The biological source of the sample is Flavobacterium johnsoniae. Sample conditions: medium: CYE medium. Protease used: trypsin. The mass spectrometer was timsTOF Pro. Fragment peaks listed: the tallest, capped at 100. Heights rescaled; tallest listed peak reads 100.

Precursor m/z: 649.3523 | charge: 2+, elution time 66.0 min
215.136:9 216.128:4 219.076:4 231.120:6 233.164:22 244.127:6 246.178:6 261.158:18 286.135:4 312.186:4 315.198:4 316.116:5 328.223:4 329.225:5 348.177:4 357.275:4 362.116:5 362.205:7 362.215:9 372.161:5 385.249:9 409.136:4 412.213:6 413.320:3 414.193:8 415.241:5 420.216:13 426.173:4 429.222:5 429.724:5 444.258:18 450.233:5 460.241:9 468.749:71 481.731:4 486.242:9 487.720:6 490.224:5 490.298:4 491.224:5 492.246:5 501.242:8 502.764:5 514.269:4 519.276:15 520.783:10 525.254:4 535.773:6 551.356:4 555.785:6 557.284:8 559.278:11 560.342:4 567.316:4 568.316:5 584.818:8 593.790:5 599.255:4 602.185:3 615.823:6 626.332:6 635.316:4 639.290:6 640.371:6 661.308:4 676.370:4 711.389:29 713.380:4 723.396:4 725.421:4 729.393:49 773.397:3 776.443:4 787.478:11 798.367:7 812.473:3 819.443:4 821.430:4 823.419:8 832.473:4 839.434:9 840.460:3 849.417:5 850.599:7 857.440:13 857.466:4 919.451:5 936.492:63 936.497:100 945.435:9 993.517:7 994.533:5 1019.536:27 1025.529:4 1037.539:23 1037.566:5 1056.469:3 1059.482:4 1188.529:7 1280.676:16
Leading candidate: FLTPQYYPLR (confidence 99%)
Chemical formula: C64H92N14O15
Calculated monoisotopic mass: 1296.6867 Da
Error: +2.6 ppm
Intensity explained: 34%
Bonds covered: 5 of 9
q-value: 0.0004
Residues the ladder does not order: F1-L2, P8-R10
Peaks accounted for:
233.164 → a_2
261.158 → b_2
362.205 → b_3
385.249 → y_3
420.216 → y_6++
460.241 → y_7-NH3++
468.749 → y_7++
490.224 → internal-TPQY
519.276 → y_8++
711.389 → y_5
839.434 → y_6
919.451 → y_7-NH3
936.492 → y_7
1019.536 → y_8-H2O
1037.539 → y_8
Probably co-isolated: TIILQGLDPATR, 2+, precursor 649.38. Ions: b_2 215.136, b_3 328.223, y_4 444.258, y_5 559.278, y_8 857.440